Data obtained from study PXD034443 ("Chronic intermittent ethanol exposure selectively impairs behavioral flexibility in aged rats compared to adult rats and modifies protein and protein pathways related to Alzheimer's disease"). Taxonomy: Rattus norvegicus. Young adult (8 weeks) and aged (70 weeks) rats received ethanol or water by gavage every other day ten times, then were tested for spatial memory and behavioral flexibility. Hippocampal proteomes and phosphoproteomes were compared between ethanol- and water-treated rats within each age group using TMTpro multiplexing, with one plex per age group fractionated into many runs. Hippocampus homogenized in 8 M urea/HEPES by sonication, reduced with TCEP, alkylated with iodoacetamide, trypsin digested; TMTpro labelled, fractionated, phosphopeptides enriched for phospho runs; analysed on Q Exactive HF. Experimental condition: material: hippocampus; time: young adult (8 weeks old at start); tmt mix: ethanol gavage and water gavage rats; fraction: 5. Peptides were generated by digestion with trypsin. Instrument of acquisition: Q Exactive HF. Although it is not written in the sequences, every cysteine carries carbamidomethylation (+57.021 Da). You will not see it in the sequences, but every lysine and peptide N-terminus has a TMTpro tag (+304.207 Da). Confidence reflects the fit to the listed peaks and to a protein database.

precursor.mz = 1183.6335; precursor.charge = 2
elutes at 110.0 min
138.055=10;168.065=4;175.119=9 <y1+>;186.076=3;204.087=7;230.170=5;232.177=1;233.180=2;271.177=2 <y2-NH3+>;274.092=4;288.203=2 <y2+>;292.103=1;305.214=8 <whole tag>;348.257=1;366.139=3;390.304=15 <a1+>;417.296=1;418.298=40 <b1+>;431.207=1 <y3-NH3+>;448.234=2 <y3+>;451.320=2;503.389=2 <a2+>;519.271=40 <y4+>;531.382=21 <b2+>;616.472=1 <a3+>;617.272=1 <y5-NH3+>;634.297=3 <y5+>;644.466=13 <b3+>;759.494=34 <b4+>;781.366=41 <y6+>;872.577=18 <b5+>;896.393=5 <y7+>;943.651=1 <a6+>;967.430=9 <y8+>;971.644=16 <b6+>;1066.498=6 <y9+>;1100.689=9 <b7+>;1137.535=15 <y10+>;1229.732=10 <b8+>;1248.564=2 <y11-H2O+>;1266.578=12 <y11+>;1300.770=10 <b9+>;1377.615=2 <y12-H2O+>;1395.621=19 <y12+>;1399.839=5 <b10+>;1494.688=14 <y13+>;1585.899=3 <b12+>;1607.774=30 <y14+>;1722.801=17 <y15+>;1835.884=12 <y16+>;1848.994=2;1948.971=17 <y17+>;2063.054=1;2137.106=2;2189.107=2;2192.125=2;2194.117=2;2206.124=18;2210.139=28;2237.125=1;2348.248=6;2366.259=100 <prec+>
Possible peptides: {"ILLDLVEEAVADFDACIR": 0.99}
PTMs: only the fixed ones
Formula: C99[13C]7H173N23[15N]2O33S
Calculated monoisotopic mass: 2365.2524 Da
Precursor mass error: +0.0 ppm
Share of listed intensity explained: 84%
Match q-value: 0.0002
Source protein: Mitochondrial import receptor subunit TOM70 (Tomm70, Q75Q39)
Position in protein: 414-431
Order taken from the database: none